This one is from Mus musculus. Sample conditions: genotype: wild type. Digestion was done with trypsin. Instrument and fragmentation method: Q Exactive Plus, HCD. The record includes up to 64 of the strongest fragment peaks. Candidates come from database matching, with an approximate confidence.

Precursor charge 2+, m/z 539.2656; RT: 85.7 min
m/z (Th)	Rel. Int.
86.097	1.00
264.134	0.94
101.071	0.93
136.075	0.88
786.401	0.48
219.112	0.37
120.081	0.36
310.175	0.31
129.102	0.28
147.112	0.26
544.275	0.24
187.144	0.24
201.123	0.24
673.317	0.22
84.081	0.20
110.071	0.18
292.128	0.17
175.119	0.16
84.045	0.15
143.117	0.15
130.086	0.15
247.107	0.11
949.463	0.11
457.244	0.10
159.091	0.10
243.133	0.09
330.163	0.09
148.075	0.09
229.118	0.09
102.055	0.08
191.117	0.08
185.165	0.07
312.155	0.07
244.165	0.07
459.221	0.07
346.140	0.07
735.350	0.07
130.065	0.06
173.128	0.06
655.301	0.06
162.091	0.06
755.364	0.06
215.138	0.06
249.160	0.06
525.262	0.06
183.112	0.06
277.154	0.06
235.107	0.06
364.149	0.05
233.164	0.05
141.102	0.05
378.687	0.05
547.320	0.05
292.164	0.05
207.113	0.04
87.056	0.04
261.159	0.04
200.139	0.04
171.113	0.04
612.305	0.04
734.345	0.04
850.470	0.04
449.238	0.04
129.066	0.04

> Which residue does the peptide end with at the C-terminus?
Lysine [K].

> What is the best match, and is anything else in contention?
[Carbamidomethyl]-AYLESFYK (0.85); else something unlisted (0.15)

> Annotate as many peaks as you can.
84.05 → imm. E-H2O
84.08 → imm. K-NH3
86.10 → imm. L/I
101.07 → a1
102.06 → imm. E
120.08 → imm. F
129.07 → b1
129.10 → y1-H2O
130.09 → y1-NH3
136.08 → imm. Y
147.11 → y1
207.11 → int SF-CO
215.14 → int LE-CO
235.11 → int SF
243.13 → int LE
249.16 → int YL-CO
264.13 → a2
277.15 → int YL
292.13 → b2
292.16 → y2-H2O
310.18 → y2
312.16 → int LES-H2O
330.16 → int LES
346.14 → int ESF-H2O
364.15 → int ESF
457.24 → y3
544.28 → y4
655.30 → y5-H2O
673.32 → y5
786.40 → y6
949.46 → y7

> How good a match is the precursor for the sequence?
-1.1 ppm, based on a calculated m/z of 539.2662.

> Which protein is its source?
V-type proton ATPase subunit d 1 (Atp6v0d1, P51863), residues 188 to 195.

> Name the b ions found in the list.
b1 and b2.